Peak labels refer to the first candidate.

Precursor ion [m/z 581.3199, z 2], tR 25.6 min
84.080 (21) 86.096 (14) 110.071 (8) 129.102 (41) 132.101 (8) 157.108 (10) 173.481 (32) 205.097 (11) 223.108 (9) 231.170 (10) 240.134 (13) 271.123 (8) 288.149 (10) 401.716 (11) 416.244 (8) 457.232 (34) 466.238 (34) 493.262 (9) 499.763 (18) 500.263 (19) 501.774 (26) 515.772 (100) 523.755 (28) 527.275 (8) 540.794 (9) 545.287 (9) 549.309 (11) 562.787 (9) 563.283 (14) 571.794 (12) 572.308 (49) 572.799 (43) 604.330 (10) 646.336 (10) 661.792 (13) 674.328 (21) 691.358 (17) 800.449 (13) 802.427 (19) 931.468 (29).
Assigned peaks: 132.101 y1+, 231.170 y2+, 288.149 b2+, 416.244 b3+, 545.287 b4+, 674.328 b5+, 802.427 b6+, 401.716 b6++, 931.468 b7+, 466.238 b7++, 515.772 b8++, 271.123 b2-NH3+, 527.275 b4-H2O+, 457.232 b7-H2O++, 646.336 a5+, 572.308 precursor-H2O++, 84.080 Imm-K-NH3, 86.096 Imm-L/I
Proposed peptides:
1. RMKEEKEVL, probability 0.99
Mods: none
Matched intensity: 52%
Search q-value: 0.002
From protein: Transformation/transcription domain-associated protein (TRRAP, Q9Y4A5)
Residues: 624-632
Organism: Homo sapiens

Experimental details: The origin of the sample is Homo sapiens. Digestion protocol: none (no protease). Acquired on Orbitrap Fusion with HCD.